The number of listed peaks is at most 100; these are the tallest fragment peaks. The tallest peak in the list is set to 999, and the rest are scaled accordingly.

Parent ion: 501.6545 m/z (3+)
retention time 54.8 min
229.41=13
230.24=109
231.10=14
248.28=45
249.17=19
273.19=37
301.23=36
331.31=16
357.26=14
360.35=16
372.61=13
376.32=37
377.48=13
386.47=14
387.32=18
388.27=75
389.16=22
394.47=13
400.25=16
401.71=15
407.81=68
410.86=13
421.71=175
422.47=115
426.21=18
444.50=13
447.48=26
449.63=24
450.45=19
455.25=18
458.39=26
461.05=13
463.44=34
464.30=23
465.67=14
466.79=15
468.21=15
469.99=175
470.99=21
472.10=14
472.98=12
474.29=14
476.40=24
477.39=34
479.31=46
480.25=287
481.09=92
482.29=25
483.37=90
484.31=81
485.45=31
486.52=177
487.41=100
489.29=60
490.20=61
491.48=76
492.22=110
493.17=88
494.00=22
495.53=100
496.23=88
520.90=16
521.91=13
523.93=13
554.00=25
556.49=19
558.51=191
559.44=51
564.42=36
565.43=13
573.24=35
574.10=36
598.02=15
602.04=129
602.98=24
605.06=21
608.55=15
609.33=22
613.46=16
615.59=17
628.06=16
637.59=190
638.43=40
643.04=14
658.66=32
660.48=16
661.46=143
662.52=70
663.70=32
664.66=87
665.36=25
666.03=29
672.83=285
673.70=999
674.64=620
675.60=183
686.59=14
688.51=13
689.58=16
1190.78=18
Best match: [TMT6plex]-ASPK[TMT6plex]PTSK[TMT6plex], 0.99
PTMs: a TMT 6/10/11-plex tag on the N-terminus, a TMT 6/10/11-plex tag on K4 and a TMT 6/10/11-plex tag on K8; Chemical formula: C59[13C]12H122N13[15N]3O18; Precursor mass error: -1.3 ppm; Bond coverage: 5 of 7; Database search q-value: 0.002; Species: Homo sapiens; Neutral mass: 1501.942 Da
Matched peaks:
a1 273.19
b1 301.23
y1 376.32
y1 isotope 377.48
b2 388.27
b2 isotope 389.16
b4++ 421.71
y2 463.44
y6++ 558.51
y7++ 602.04
y4 661.46
y4 isotope 662.52

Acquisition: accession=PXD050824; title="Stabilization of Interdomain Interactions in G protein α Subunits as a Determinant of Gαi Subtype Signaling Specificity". The sample originates from Homo sapiens. The proteins had been digested by trypsin. Instrument: Orbitrap Fusion; fragmentation: CID. Fragment tolerance: 0.5 m/z.